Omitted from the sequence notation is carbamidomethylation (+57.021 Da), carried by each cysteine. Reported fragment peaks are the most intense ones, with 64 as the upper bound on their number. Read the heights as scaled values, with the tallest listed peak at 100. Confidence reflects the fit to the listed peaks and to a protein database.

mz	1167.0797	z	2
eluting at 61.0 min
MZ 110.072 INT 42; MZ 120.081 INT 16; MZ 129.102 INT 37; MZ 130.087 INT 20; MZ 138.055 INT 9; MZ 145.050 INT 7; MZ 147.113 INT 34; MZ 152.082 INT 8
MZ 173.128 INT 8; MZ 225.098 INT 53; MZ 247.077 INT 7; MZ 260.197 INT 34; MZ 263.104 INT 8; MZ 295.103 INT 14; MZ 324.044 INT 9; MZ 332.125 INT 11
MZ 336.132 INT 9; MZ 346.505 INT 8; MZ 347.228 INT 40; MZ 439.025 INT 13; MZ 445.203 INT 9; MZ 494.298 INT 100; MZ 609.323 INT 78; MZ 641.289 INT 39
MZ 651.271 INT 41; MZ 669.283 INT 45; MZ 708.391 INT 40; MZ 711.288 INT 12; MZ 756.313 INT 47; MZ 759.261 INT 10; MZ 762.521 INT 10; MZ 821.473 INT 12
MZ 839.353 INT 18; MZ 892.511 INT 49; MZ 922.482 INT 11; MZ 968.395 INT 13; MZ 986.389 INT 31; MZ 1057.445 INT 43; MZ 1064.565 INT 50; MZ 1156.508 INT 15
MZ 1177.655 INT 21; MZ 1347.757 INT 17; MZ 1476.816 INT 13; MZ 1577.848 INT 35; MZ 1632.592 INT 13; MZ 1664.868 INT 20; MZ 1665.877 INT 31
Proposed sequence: SDLESHSTEAVLGDALVDFSLK, 0.99
Modified residues: none
Elemental formula: C101H161N25O38
Monoisotopic mass: 2332.1434 Da
Explained intensity: 86%
Source protein: Plasma protease C1 inhibitor (SERPING1, P05155)
Position in protein: 131-152
Species: Homo sapiens
Measured neutral mass: 2332.145 Da
Order taken from the database: S1-H6, G13-D14
Peak annotations:
ion	m/z
Imm-H	110.07
Imm-F	120.08
y1-H2O	129.10
y1-NH3	130.09
y1	147.11
internal-SH	225.10
y2	260.20
internal-DF	263.10
y3	347.23
y4	494.30
y5	609.32
a6	641.29
b6-H2O	651.27
b6	669.28
y6	708.39
b7	756.31
y7	821.47
b8-H2O	839.35
y8	892.51
b9-H2O	968.40
b9	986.39
b10	1057.45
y10	1064.57
b11	1156.51
y11	1177.66
y13	1347.76
y14	1476.82
y15	1577.85
y16	1664.87
y16 iso1	1665.88

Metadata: The biological material was derived from Homo sapiens. Note that fragmentation was by HCD.